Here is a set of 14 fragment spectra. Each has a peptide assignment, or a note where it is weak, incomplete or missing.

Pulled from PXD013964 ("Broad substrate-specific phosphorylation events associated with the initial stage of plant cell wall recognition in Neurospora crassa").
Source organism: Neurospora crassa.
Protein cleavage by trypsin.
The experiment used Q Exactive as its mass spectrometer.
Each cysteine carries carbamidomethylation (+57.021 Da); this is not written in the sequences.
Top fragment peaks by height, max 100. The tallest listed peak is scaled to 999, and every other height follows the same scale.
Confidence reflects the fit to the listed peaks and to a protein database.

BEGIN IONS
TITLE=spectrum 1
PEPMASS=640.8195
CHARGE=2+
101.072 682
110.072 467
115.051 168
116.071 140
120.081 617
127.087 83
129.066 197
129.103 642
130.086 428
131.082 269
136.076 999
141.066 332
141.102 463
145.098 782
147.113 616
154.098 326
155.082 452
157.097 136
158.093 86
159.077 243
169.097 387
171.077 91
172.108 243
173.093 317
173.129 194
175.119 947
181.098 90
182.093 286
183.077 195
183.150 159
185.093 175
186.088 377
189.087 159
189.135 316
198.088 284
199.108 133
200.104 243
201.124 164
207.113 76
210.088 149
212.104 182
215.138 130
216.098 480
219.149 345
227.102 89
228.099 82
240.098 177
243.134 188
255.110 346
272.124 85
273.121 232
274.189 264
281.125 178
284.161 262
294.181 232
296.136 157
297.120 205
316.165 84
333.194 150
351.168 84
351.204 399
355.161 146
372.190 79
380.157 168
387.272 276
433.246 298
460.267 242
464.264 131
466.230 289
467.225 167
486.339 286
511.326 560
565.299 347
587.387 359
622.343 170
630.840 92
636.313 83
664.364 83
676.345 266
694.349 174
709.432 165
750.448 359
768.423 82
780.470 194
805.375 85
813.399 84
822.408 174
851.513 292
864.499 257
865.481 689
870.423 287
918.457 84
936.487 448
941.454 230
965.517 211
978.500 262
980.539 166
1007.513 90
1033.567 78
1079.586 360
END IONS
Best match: EPLAGHTDWVR
Est. probability: 0.90
Protein match: Protein transport protein sec13 (nup-20, Q7RZF5); Protein positions: 207-217; Observed mass: 1279.624 Da
What each peak is:
y1: 175.12
y2: 274.19
y3: 460.27
y5: 676.35
y6: 813.40
y7: 870.42
y8: 941.45
b2: 227.10
y1-NH3: 158.09
a2: 199.11
Imm-H: 110.07
Likely interfering peptide: GGASAGSQVVDGFK [z=2] - b2 115.05, y1 147.11, b3 186.09, b4 273.12, y2 294.18, y3 351.20, y4 466.23, y5 565.30, y6 664.36, y10 1007.51

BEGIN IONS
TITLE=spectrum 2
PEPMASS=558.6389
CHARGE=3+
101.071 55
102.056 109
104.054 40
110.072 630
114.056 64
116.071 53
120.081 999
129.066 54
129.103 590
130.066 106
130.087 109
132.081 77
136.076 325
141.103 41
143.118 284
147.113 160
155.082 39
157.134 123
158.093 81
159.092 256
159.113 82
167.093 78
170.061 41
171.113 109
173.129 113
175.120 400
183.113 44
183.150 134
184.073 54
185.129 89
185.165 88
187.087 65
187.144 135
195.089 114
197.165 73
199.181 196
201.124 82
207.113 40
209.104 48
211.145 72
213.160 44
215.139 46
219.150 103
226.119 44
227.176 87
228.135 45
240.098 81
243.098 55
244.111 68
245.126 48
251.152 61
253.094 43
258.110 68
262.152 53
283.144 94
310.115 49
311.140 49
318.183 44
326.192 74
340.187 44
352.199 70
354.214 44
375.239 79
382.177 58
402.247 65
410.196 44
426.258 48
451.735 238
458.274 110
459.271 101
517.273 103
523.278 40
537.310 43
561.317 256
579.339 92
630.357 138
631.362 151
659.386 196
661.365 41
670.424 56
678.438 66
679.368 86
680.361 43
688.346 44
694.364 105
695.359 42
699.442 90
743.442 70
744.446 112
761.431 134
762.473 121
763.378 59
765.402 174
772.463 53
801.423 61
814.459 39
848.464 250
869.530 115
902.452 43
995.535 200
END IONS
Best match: KLGWGHFSTVWLSR
Est. probability: 0.90
Protein match: non-specific serine/threonine protein kinase (NCU09202, V5IR68); Protein positions: 117-130; Observed mass: 1672.895 Da
What each peak is:
y1: 175.12
y2: 262.15
y3: 375.24
y4: 561.32
y6: 761.43
y7: 848.46
y8: 995.54
y11 2+: 688.35
b6: 679.37
b6 2+: 340.19
y1-NH3: 158.09
y2-NH3: 245.13
b3-H2O 2+: 141.10
b6-H2O: 661.37
Imm-H: 110.07
Imm-F: 120.08
Imm-W: 159.09

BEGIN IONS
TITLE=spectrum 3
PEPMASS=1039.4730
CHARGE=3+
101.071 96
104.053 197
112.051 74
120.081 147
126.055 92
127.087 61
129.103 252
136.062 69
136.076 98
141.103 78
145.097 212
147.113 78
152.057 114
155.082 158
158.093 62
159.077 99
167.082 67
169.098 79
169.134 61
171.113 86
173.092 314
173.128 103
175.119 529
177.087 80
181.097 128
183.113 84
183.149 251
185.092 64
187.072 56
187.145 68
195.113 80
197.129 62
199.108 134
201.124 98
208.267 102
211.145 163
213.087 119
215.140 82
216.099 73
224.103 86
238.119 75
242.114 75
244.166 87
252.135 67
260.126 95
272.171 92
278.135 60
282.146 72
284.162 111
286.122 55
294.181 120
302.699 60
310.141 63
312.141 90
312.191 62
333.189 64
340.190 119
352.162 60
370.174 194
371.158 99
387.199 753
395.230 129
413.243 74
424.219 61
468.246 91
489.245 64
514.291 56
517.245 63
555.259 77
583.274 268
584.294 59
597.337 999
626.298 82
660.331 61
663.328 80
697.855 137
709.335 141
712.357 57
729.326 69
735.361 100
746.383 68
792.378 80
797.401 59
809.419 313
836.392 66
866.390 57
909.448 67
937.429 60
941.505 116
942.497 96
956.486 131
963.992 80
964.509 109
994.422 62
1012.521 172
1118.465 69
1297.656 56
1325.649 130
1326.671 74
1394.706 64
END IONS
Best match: LTPIEQDPSSPASDVSS[+79.9663]PGSQFPDPIPDR
Est. probability: 0.40
Other possibilities: LTPIEQDPSS[+79.9663]PASDVSSPGSQFPDPIPDR 0.25; LTPIEQDPSSPASDVS[+79.9663]SPGSQFPDPIPDR 0.10; LTPIEQDPS[+79.9663]SPASDVSSPGSQFPDPIPDR 0.10
Too few site-determining ions to place the modification firmly.
Protein match: Zn(2)-C6 fungal-type domain-containing protein (NCU03728, Q1K7X8); Protein positions: 345-373; Observed mass: 3115.397 Da
What each peak is, taking the likeliest candidate:
y1: 175.12
y3: 387.20
y5: 597.34
y6: 712.36
y7: 809.42
y8: 956.49
y12: 1325.65
y12 2+: 663.33
b2: 215.14
b3: 312.19
b7: 797.40
y1-NH3: 158.09
y3-NH3: 370.17
y7-NH3: 792.38
b2-H2O: 197.13
b3-H2O: 294.18
a2: 187.15
internal PGS-H2O: 224.10
internal PGS: 242.11
internal PDP: 310.14
internal PASD: 371.16
internal PIEQ: 468.25
internal PIEQD: 583.27
Imm-Q: 101.07
Imm-F: 120.08

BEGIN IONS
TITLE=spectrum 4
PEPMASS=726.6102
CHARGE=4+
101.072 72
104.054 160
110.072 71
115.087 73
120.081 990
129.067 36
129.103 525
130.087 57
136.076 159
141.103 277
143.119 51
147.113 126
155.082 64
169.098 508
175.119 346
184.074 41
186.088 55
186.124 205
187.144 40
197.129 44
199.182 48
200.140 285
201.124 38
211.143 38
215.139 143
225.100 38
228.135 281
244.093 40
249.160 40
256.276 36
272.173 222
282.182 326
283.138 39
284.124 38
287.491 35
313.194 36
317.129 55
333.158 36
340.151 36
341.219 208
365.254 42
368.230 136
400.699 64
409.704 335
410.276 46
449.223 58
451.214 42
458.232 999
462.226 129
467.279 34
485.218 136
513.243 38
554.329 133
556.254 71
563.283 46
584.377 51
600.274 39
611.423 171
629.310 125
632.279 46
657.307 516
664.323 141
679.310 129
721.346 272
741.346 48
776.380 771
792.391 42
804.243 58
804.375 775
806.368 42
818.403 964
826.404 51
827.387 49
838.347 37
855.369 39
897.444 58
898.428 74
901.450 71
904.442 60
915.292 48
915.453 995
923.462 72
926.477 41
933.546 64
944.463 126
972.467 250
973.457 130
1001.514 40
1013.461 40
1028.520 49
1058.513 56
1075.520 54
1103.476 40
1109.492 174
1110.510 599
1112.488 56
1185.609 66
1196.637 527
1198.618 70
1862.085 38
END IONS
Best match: GRGGASGGGFPAMGQFSGKPALPPGTTSAER
Est. probability: 0.99
Protein match: MIF4G domain-containing protein (NCU07868, U9WGE0); Protein positions: 988-1018; Observed mass: 2902.412 Da
What each peak is:
y1: 175.12
y4: 462.23
y5: 563.28
y6: 664.32
y7: 721.35
y8: 818.40
y8 2+: 409.70
y9: 915.45
y9 2+: 458.23
y10: 1028.52
y12: 1196.64
y29 3+: 897.44
b8: 600.27
b9: 657.31
b10: 804.38
b11 2+: 451.21
b12: 972.47
y8-H2O 2+: 400.70
y9-NH3: 898.43
y9-H2O 2+: 449.22
a9: 629.31
a10: 776.38
internal GA: 129.07
internal PA-CO: 141.10
internal PG: 155.08
internal PA: 169.10
internal GQ: 186.09
internal GK: 186.12
internal LP: 211.14
internal PAL: 282.18
internal MGQ: 317.13
internal GQF: 333.16
internal KPAL: 410.28
internal PAMGQ: 485.22
Imm-Q: 101.07
Imm-M: 104.05
Imm-F: 120.08

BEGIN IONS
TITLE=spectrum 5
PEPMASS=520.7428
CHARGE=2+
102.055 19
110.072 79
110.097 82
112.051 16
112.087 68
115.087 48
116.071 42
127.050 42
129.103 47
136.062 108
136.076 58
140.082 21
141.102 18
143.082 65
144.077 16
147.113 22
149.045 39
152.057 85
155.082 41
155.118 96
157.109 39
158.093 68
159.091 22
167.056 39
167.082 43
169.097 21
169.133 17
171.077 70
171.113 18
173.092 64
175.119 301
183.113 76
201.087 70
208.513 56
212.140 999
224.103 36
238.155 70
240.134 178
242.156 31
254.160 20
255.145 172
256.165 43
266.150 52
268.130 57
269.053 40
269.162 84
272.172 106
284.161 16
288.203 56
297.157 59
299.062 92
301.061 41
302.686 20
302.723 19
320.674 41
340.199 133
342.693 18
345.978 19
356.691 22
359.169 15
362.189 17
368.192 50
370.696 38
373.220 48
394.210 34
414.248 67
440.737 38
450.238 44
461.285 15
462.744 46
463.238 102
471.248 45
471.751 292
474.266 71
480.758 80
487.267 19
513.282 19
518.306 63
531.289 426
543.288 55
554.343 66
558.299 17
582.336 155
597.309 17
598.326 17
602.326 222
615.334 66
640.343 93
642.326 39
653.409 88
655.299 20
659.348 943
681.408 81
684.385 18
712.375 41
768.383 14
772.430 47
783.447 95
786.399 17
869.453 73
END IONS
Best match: TS[+79.9663]LGAGTTPR
Est. probability: 0.85
Other possibilities: T[+79.9663]SLGAGTTPR 0.15
Too few site-determining ions to place the modification firmly.
Protein match: Oxysterol binding protein (NCU04610, Q1K6B0); Protein positions: 173-182; Observed mass: 1039.471 Da
What each peak is, taking the likeliest candidate:
y1: 175.12
y2: 272.17
y3: 373.22
y4: 474.27
y5: 531.29
y5 2+: 266.15
y6: 602.33
y7: 659.35
y8: 772.43
b2: 269.05
y1-H2O: 157.11
y1-NH3: 158.09
y2-H2O: 254.16
y2-NH3: 255.15
y5-H2O: 513.28
y7-NH3: 642.33
b2-H3PO4: 171.08
b3-H3PO4: 284.16
b9-H3PO4: 768.38
precursor-H3PO4 2+: 471.75
Imm-R-NH3: 112.09

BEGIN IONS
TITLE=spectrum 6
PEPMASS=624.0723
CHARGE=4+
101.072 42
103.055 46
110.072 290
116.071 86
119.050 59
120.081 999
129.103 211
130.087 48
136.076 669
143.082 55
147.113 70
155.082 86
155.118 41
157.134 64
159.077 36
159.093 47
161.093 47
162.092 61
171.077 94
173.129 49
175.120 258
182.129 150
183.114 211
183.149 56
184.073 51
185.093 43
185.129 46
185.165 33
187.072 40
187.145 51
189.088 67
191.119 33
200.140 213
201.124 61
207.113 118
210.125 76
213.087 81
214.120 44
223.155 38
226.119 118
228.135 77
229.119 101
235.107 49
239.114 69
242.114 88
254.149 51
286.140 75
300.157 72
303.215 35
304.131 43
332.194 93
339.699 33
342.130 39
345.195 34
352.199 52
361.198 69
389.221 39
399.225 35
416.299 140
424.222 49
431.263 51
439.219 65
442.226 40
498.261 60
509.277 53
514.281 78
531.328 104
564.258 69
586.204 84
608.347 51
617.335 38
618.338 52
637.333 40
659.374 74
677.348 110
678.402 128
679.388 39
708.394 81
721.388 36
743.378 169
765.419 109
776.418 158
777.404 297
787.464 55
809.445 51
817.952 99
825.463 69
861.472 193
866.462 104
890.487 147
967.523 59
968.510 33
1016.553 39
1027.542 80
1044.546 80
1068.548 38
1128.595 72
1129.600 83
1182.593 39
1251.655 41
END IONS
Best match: KGCFALVYPGAFNTTTGPLHWR
Est. probability: 0.90
Protein match: Nitrilase (NCU06726, Q1K6W7); Protein positions: 245-266; Observed mass: 2492.260 Da
What each peak is:
y1: 175.12
y2: 361.20
y3: 498.26
y5: 708.39
y6: 765.42
y7: 866.46
y8: 967.52
y9: 1068.55
y10: 1182.59
b5: 564.26
b6: 677.35
b7: 776.42
internal PGA: 226.12
internal FALV: 431.26
Imm-H: 110.07
Imm-F: 120.08
Imm-Y: 136.08
Imm-W: 159.09

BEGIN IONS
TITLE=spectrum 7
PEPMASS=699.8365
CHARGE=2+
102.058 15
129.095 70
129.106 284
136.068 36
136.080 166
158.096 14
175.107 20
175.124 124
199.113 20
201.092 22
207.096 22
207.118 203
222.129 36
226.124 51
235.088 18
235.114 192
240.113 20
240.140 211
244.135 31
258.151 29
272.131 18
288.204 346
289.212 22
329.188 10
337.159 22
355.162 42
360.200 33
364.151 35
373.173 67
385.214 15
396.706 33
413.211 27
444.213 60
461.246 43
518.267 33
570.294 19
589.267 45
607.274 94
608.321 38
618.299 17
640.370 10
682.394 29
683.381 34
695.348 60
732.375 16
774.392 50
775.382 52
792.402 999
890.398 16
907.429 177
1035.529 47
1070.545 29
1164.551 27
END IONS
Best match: YAEKDPSFTGQR
Est. probability: 0.99
Protein match: Probable vesicular-fusion protein sec17 homolog (B1D1.150, Q9P6A5); Protein positions: 225-236; Observed mass: 1397.658 Da
What each peak is:
y3: 360.20
y4: 461.25
y5: 608.32
y6: 695.35
y7: 792.40
y7 2+: 396.71
y8: 907.43
y9: 1035.53
y9 2+: 518.27
y10: 1164.55
y11 2+: 618.30
b3: 364.15
b5: 607.27
y7-H2O: 774.39
y7-NH3: 775.38
y8-NH3: 890.40
b5-H2O: 589.27
internal EKD-H2O: 355.16
internal EKD: 373.17
internal AEKD: 444.21

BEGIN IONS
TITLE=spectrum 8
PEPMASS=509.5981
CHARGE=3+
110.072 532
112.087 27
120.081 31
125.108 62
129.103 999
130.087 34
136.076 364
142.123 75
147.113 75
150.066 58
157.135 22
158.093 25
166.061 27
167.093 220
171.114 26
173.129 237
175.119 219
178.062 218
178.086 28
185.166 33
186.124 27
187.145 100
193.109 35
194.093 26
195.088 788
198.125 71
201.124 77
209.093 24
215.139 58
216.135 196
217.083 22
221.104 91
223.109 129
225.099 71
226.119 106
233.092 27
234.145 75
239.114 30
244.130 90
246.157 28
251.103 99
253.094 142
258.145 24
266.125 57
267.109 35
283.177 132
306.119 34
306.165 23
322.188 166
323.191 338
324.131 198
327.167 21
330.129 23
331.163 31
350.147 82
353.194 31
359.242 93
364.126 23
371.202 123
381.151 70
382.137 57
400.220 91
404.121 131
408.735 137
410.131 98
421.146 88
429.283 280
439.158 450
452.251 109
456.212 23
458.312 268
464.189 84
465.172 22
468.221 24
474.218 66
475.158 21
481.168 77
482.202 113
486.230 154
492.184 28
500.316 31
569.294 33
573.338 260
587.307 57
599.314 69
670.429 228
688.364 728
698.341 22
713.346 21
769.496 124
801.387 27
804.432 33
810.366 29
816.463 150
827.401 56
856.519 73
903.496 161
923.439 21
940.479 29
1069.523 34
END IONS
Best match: LTDKELNNIDHSK
Est. probability: 0.99
Protein match: MIF4G domain-containing protein (NCU07868, U9WGE0); Protein positions: 752-764; Observed mass: 1525.772 Da
What each peak is:
y1: 147.11
y2: 234.15
y3: 371.20
y4: 486.23
y5: 599.31
y6: 713.35
y7: 827.40
y8: 940.48
y9: 1069.52
b2: 215.14
b5: 587.31
y1-H2O: 129.10
y1-NH3: 130.09
y2-H2O: 216.14
y3-H2O: 353.19
y4-H2O: 468.22
y7-NH3: 810.37
y12-H2O 2+: 698.34
b5-H2O: 569.29
a2: 187.15
Imm-H: 110.07

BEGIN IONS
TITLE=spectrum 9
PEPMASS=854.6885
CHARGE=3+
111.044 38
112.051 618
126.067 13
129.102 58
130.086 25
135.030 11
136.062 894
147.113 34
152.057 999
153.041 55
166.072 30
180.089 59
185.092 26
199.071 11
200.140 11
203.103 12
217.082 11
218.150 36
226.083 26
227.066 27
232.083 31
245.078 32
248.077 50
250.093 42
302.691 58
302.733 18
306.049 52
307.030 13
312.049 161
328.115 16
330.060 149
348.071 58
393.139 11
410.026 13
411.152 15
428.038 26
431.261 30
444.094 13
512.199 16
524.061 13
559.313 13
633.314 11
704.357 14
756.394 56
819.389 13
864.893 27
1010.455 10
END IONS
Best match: EDTTTSTPNRESS[+79.9663]ADADASDNVAK
Est. probability: 0.40
Other possibilities: EDTTTSTPNRES[+79.9663]SADADASDNVAK 0.35
Too few site-determining ions to place the modification firmly.
Observed mass: 2561.044 Da
What each peak is, taking the likeliest candidate:
y1: 147.11
y2: 218.15
y4: 431.26
y6: 633.31
y7: 704.36
y8: 819.39
b2: 245.08
y1-H2O: 129.10
y1-NH3: 130.09
y2-H2O: 200.14
y17-H3PO4 2+: 864.89
b2-H2O: 227.07
b3-H2O: 328.12
a2: 217.08

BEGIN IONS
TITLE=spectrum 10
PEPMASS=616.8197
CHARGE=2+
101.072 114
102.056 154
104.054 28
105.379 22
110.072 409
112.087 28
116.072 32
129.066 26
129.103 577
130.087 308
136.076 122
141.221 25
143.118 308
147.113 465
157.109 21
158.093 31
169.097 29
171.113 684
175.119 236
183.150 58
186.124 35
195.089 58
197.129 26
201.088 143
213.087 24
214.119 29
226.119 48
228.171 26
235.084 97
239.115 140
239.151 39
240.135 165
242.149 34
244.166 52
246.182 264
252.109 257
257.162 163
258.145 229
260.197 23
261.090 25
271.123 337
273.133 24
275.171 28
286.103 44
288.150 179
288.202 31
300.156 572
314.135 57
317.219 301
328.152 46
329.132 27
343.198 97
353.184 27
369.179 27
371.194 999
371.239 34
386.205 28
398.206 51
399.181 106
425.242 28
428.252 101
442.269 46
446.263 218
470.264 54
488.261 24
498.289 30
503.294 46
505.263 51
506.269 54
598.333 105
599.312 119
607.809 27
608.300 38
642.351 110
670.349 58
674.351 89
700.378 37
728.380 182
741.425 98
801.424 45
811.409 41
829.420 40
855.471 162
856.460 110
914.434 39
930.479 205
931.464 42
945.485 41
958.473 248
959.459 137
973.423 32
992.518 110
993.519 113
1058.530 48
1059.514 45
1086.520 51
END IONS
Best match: MRPLTETEQK
Est. probability: 0.99
Protein match: 60S ribosome subunit biogenesis protein NIP7 (NCU00105, Q7RYM3); Protein positions: 1-10; Observed mass: 1231.625 Da
What each peak is:
y1: 147.11
y2: 275.17
y4: 505.26
y8: 945.49
b2: 288.15
b4: 498.29
b6: 728.38
b7: 829.42
b8: 958.47
b9: 1086.52
y1-H2O: 129.10
y1-NH3: 130.09
y2-H2O: 257.16
y2-NH3: 258.15
y3-H2O: 386.21
b2-NH3: 271.12
b7-H2O: 811.41
a6: 700.38
a8: 930.48
a9: 1058.53
precursor-H2O 2+: 607.81
precursor-NH3 2+: 608.30
Imm-Q: 101.07
Imm-E: 102.06
Imm-M: 104.05
Imm-R-NH3: 112.09

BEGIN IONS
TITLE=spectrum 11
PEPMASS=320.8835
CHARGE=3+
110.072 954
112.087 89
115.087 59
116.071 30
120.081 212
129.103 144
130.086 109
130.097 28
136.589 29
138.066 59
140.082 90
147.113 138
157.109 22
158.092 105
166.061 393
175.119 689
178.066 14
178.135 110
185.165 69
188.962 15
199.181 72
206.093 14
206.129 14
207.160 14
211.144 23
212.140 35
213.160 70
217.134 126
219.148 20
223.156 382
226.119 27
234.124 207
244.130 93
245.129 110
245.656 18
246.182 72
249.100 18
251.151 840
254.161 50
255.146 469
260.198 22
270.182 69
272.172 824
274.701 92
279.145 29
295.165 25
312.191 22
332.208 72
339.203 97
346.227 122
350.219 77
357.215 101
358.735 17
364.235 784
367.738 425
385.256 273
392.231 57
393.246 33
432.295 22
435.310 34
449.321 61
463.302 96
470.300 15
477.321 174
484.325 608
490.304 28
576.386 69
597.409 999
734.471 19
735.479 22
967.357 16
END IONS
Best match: LIHLVLPR
Est. probability: 0.99
Protein match: Large ribosomal subunit protein uL5m (mrpl7, Q1K6P0); Protein positions: 269-276; Observed mass: 959.629 Da
What each peak is:
y1: 175.12
y2: 272.17
y2 2+: 136.59
y3: 385.26
y4: 484.33
y5: 597.41
y6: 734.47
y6 2+: 367.74
b3: 364.24
b4: 477.32
b5: 576.39
y1-H2O: 157.11
y1-NH3: 158.09
y2-H2O: 254.16
y2-NH3: 255.15
b3-H2O: 346.23
a2: 199.18
a4: 449.32
internal LV-CO: 185.17
internal LP: 211.14
internal LV: 213.16
internal IH-CO: 223.16
internal IH: 251.15
internal HLV: 350.22
internal IHLV: 463.30
Imm-H: 110.07
Imm-R-NH3: 112.09

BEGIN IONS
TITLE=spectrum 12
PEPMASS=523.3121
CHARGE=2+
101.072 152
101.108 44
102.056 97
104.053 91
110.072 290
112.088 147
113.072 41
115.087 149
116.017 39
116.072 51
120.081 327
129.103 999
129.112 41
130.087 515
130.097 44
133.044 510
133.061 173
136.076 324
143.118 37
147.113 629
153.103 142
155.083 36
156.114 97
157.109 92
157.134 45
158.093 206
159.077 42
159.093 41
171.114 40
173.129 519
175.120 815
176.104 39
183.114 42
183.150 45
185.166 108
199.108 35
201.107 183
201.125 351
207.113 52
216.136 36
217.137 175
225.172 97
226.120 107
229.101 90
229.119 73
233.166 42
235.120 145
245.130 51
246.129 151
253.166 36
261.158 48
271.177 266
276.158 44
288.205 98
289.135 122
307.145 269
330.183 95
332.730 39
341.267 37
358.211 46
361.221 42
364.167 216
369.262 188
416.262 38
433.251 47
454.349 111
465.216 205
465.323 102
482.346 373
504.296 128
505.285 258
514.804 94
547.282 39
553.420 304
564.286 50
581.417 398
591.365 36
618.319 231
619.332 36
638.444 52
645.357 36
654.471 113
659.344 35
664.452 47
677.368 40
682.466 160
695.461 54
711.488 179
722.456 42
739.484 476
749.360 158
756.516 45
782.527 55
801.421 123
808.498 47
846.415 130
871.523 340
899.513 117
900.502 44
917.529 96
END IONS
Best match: RIVLVTGCK
Est. probability: 0.99
Protein match: NAD dependent epimerase/dehydratase (NCU00884, Q7SFE7); Protein positions: 117-125; Observed mass: 1044.610 Da
What each peak is:
y1: 147.11
y2: 307.15
y3: 364.17
y4: 465.22
y5: 564.29
y6: 677.37
b3: 369.26
b4: 482.35
b5: 581.42
b6: 682.47
b7: 739.48
b8: 899.51
y1-H2O: 129.10
y1-NH3: 130.09
y2-H2O: 289.14
y6-H2O 2+: 330.18
y8-H2O: 871.52
b2-NH3: 253.17
b4-NH3: 465.32
b4-NH3 2+: 233.17
b6-H2O: 664.45
b6-H2O 2+: 332.73
b7-NH3: 722.46
a1: 129.11
a3: 341.27
a4: 454.35
a5: 553.42
a6: 654.47
a7: 711.49
precursor-NH3 2+: 514.80
Imm-K: 101.11
Imm-R-NH3: 112.09
Imm-C(cam): 133.04

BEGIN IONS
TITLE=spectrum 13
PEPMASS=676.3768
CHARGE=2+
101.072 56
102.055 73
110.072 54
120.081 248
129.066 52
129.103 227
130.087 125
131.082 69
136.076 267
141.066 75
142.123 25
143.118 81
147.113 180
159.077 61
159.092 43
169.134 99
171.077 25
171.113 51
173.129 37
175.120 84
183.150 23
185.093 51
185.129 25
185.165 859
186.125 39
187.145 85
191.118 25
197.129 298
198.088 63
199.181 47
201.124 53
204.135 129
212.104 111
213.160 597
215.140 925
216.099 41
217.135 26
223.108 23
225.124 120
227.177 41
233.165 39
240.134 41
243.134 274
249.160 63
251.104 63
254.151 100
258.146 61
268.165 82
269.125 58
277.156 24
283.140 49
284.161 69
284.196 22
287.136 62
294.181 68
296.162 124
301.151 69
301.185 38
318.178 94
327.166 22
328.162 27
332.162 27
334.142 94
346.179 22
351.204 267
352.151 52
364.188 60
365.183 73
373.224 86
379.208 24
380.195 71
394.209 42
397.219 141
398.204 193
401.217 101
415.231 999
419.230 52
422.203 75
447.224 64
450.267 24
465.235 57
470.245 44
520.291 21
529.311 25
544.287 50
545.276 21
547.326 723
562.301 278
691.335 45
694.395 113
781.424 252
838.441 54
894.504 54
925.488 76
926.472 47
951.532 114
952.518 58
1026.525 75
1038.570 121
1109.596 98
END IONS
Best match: VIITSYLFPNGK
Est. probability: 0.90
Protein match: 1-(5-phosphoribosyl)-5-[(5-phosphoribosylamino)methylideneamino] imidazole-4-carboxamide isomerase (his-7, Q7RXQ8); Protein positions: 101-112; Observed mass: 1350.739 Da
What each peak is:
y1: 147.11
y2: 204.14
y3: 318.18
y4: 415.23
y5: 562.30
y7: 838.44
y8: 925.49
y9: 1026.53
b2: 213.16
y1-H2O: 129.10
y1-NH3: 130.09
y2-H2O: 186.13
y3-NH3: 301.15
y4-H2O: 397.22
y4-NH3: 398.20
y5-NH3: 545.28
a2: 185.17
internal PNG: 269.13
internal TSY-H2O: 334.14
internal SYL-H2O: 346.18
internal TSY: 352.15
internal SYL: 364.19
internal ITSY: 465.24
Imm-F: 120.08
Imm-Y: 136.08

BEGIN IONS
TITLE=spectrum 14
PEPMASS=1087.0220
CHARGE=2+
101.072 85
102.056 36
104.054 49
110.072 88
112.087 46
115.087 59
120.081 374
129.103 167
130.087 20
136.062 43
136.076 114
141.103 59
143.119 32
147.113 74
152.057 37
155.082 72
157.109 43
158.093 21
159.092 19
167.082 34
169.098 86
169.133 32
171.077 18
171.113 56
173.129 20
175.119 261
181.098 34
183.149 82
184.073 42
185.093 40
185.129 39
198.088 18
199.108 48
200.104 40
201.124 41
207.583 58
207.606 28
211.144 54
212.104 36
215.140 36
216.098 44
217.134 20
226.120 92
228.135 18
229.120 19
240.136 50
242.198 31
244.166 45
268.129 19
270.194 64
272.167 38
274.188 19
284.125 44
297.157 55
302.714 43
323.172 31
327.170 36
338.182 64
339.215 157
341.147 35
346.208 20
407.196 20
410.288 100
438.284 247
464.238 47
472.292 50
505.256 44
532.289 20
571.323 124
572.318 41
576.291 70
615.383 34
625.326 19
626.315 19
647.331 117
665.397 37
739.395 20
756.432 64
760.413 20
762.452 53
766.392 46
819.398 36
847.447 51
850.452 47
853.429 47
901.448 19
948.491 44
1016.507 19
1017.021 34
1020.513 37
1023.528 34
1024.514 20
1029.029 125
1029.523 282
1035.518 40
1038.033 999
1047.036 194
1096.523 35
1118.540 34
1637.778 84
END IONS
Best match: RLS[+79.9663]VPSGGNPFQSPHGSNVR
Est. probability: 0.90
Protein match: C2H2 transcription factor (NCU05064, Q7RXC0); Protein positions: 362-381; Observed mass: 2172.029 Da
What each peak is:
y1: 175.12
y2: 274.19
y5: 532.29
y7: 766.39
y8: 853.43
y16: 1637.78
y16 2+: 819.40
b2: 270.19
y1-H2O: 157.11
y1-NH3: 158.09
b3-H3PO4: 339.22
b4-H3PO4: 438.28
b9-H3PO4: 850.45
b18-H3PO4 2+: 901.45
a2: 242.20
precursor-H3PO4 2+: 1038.03
Imm-Q: 101.07
Imm-H: 110.07
Imm-R-NH3: 112.09
Imm-F: 120.08